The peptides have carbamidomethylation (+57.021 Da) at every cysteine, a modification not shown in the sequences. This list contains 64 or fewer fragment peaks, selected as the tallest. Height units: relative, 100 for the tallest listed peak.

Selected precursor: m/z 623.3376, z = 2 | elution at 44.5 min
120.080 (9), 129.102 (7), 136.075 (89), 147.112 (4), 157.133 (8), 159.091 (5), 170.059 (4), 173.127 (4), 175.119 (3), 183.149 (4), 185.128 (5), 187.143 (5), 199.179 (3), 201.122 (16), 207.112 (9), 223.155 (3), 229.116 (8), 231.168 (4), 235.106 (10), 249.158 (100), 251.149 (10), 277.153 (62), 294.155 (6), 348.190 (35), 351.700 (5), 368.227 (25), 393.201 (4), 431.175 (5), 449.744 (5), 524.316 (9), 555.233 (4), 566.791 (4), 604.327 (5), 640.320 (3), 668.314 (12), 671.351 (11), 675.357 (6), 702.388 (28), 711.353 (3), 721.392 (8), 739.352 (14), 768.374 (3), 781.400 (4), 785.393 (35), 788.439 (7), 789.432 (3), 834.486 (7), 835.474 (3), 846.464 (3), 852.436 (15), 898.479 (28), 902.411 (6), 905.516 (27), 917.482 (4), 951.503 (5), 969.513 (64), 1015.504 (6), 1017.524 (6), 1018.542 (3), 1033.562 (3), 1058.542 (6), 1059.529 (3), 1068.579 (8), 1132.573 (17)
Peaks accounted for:
231.168: y2
368.227: y3
524.316: y5
671.351: y6
785.393: y7
393.201: y7++
898.479: y8
449.744: y8++
969.513: y9
1132.573: y10
566.791: y10++
277.153: b2
348.190: b3
1015.504: b9
721.392: y7-CH4SO
768.374: y7-NH3
905.516: y9-CH4SO
1068.579: y10-CH4SO
951.503: b9-CH4SO
249.158: a2
157.133: int. AL-CO
185.128: int. AL
207.112: int. YA-CO
223.155: int. HI-CO
235.106: int. YA
251.149: int. HI
294.155: int. GVH
136.075: imm(Y)
Sequences that fit:
- IYALNM(+15.99)GVHIV	almost certain
PTMs: oxidation on M6
Molecular formula: C57H92N14O15S
Precursor mass error: +1.5 ppm
Cleavages seen: 8 of 10
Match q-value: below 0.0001
Protein: DUF7596 domain-containing protein (C01B10.11, Q3Y3Z9)
Protein's organism: Caenorhabditis elegans

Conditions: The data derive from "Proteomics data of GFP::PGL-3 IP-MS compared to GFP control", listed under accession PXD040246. Organism of origin: Caenorhabditis elegans. Experimental condition: material: embryos; treatment: heat stress (26 °C); extract: GFP-Trap immunoprecipitation. The peptides result from digestion with trypsin. Peptides were fragmented with HCD and the spectra were recorded on Orbitrap Exploris 480.